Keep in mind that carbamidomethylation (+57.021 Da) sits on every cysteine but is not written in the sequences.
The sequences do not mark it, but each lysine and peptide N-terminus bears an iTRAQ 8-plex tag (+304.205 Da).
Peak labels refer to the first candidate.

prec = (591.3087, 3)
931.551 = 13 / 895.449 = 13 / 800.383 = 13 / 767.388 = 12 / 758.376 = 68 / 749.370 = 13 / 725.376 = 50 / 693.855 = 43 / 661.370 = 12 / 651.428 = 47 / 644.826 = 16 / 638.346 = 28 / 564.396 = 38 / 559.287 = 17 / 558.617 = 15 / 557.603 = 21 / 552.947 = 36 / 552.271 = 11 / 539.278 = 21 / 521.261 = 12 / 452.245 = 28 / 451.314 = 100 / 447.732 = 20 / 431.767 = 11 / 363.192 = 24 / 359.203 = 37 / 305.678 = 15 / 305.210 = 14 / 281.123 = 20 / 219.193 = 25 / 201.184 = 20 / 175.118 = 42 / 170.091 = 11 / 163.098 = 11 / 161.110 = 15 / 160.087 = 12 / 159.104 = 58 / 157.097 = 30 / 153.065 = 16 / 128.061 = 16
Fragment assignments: 451.314 [y1+ +K]; 564.396 [y2+ +L]; 651.428 [y3+ +S]; 452.245 [b1+ +M[+15.9949]]; 539.278 [b2+ +S]; 638.346 [b3+ +V]; 725.376 [b4+ +S]; 431.767 [y5-H3PO4++]; 521.261 [b2-H2O+]; 661.370 [b4-CH4SO+]; 895.449 [b6-H3PO4+]; 305.210 [intact tag]
Best match: M[+15.9949]SVSST[+79.9663]QSLK (likely, 70%) / M[+15.9949]SVSS[+79.9663]TQSLK (unlikely, 25%)
The peaks do not settle the modification site.
Neutral mass: 1770.904 Da

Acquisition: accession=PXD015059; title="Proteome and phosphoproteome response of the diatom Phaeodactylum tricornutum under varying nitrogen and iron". The origin of the sample is Phaeodactylum tricornutum. Recorded for this sample: material: cells; fraction: fraction 2. The peptides were measured on LTQ Orbitrap Velos.